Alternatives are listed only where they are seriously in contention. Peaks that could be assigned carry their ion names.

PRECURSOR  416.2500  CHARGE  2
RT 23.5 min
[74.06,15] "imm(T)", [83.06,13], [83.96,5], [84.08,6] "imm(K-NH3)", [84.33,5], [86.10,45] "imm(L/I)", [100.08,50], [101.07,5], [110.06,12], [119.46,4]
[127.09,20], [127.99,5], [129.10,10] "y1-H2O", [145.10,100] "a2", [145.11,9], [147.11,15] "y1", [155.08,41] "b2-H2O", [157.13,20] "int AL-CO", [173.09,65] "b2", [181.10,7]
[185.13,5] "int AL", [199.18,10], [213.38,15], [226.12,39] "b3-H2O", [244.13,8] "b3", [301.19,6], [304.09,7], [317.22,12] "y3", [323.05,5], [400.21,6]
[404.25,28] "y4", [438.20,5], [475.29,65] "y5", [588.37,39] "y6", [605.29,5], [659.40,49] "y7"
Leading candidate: ATALASGLK
Posterior probability: 99%
Modified residues: none
Formula: C36H66N10O12
Precursor mass error: -0.9 ppm
Intensity explained: 74%
Precursor neutral mass: 830.485 Da

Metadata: Species sampled: Maribacter sp. MAR_2009_72. The sample: strain: MAR_2009_72 (DSM 29384); material: cells; medium: HaHa_100V with 0.3 g/L casamino acids; treatment: galactose; dose: 2 g/L; time: harvest at OD600 0.25. For digestion, trypsin was used. The mass spectrometer used was Q Exactive HF, with HCD as the fragmentation method.